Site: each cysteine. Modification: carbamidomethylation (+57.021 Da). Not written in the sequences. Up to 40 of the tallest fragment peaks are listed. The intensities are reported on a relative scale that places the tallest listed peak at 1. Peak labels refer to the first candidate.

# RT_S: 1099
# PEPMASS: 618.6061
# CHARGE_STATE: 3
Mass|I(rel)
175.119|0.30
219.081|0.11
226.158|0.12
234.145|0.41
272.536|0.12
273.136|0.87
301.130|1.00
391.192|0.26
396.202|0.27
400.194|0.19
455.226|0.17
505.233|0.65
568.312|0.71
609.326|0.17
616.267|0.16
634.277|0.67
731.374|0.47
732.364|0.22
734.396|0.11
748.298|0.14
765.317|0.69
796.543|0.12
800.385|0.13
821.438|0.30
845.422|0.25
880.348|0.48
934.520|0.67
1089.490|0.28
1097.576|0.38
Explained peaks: 175.119 y1 +R | 391.192 y3 +SE | 505.233 y4 +N | 634.277 y5 +E | 765.317 y6 +M | 880.348 y7 +D | 226.158 b2 +KP | 455.226 b4 +ND | 568.312 b5 +I | 731.374 b6 +Y | 845.422 b7 +N | 1089.490 b9 +ED | 616.267 y5-H2O | 748.298 y6-NH3
Best hit: KPNDIYNEDMENSER (prob. 99%)
Chemical formula: C75H116N22O31S
Mass error: +3.6 ppm
Intensity explained: 51%
Backbone bonds with an ion: 11 of 14
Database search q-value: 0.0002
Precursor neutral mass: 1852.796 Da
Order not fixed by the main ion series: K1-P2, N3-D4, S13-E14

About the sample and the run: Experimental condition: organism: Plasmodium falciparum; strain: NF54; extract: streptavidin pull-down of biotinylated proteins; method: nanoLC-MS/MS Orbitrap Exploris 480 DDA positive mode. Digestion protease: trypsin. Tandem mass spectra were obtained by HCD.